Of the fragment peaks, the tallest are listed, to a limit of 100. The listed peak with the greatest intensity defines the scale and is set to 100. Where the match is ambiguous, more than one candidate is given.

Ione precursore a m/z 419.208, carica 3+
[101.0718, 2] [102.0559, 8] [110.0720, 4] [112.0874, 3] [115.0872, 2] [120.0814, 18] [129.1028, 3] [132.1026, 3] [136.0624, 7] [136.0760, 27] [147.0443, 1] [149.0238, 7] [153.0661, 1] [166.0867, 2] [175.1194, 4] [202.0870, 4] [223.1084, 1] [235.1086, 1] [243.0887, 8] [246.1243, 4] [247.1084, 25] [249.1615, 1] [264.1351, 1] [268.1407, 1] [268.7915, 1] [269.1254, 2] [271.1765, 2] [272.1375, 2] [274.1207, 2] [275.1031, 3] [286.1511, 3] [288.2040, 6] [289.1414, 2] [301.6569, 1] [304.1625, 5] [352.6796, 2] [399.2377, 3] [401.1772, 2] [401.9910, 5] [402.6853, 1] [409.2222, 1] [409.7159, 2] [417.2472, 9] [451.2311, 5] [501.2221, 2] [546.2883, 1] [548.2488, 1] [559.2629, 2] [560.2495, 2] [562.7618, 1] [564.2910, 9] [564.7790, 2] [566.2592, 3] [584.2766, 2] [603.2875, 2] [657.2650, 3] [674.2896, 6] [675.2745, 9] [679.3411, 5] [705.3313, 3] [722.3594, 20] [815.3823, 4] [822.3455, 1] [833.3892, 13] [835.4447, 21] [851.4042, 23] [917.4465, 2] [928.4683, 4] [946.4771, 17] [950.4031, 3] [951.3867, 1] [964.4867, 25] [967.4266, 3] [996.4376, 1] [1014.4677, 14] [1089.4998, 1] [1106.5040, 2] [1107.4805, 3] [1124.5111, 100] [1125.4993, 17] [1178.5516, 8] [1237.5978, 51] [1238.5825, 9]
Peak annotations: a1 101.07, immonium E 102.06, immonium R-17 112.09, immonium F 120.08, y1 132.10, immonium Y 136.08, a2 264.14, internal ER-18 268.14, y2-17 271.18, internal RD 272.14, b2-18 274.12, b2-17 275.10, internal ER 286.15, y2 288.20, b4(2+) 289.14, y3-18 399.24, internal ERD 401.18, y6-18(2+) 409.22, y6-17(2+) 409.72, y3 417.25, internal ERDF 548.25, b4-18 559.26, b4-17 560.25, b8(2+) 562.76, b5-18 674.29, b5-17 675.27, y5 679.34, b6-17 822.35, y6 835.44, y7-18 946.48, b7-18 950.40, b7-17 951.39, y7 964.49, b8-18 1106.50, b8-17 1107.48, b8 1124.51
Peptide: QYERDFERI - confident
Elemental formula: C55H82N16O18; Backbone bonds with an ion: 6 of 8; Precursor neutral mass: 1254.602 Da; Order taken from the database: Q1-Y2, D5-F6

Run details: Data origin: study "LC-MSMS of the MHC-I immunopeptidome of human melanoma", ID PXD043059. The biological source of the sample is Homo sapiens. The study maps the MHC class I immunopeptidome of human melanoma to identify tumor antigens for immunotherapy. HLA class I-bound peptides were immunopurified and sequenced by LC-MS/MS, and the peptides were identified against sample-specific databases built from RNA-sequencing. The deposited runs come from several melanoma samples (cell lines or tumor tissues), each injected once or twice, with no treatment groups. Tissue or cell lysis in CHAPS buffer, MHC I immunoprecipitation with W6/32 antibody beads, acid elution, C18 stage-tip peptide isolation; nanoLC-MS/MS on Orbitrap (Q Exactive HF / HF-X), positive mode, data-dependent acquisition. Recorded for this sample: extract: MHC class I immunoprecipitated peptides. No protease step here; the peptides were measured undigested.